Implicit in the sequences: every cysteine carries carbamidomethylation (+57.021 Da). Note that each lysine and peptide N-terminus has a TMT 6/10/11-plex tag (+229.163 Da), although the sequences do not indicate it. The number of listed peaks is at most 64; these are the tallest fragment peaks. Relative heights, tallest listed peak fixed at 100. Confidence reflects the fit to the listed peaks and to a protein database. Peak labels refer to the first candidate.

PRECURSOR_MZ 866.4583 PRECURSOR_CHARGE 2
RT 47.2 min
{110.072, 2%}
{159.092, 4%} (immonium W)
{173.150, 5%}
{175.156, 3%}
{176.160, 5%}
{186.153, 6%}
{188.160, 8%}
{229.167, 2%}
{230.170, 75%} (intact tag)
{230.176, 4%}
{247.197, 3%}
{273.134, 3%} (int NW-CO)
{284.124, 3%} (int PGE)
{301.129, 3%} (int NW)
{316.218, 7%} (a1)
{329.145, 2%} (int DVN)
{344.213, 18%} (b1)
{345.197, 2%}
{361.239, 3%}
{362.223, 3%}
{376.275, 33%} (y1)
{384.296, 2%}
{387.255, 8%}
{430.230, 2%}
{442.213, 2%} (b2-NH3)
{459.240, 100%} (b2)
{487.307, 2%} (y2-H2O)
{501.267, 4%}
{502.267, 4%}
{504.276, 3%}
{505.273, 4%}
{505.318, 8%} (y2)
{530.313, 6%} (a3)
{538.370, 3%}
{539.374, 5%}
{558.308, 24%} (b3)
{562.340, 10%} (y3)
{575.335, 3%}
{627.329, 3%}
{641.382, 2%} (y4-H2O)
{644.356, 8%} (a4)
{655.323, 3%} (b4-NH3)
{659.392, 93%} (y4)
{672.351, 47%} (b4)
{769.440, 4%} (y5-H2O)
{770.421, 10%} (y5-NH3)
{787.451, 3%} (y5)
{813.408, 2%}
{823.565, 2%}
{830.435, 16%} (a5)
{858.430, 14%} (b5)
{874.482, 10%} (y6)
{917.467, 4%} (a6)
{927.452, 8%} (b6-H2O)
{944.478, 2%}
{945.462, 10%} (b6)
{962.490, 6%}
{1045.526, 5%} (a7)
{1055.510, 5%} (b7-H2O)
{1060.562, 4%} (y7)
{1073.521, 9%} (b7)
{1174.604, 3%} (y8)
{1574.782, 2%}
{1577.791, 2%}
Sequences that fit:
#1 NDVNWSQPGEK, 0.99
PTMs: only the fixed ones
Chemical formula: C70[13C]8H120N18[15N]2O24
Precursor mass error: +1.6 ppm
Bond coverage: 10 of 10
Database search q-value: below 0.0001
Protein's organism: Homo sapiens
Order taken from the database: none

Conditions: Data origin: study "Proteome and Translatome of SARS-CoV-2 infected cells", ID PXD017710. Material from Homo sapiens was analysed. Experimental condition: run type: fraction series; material: cells; fraction: 3. Enzymatic digestion was performed using trypsin. The fragmentation method was HCD, and the measurements were made on Q Exactive HF.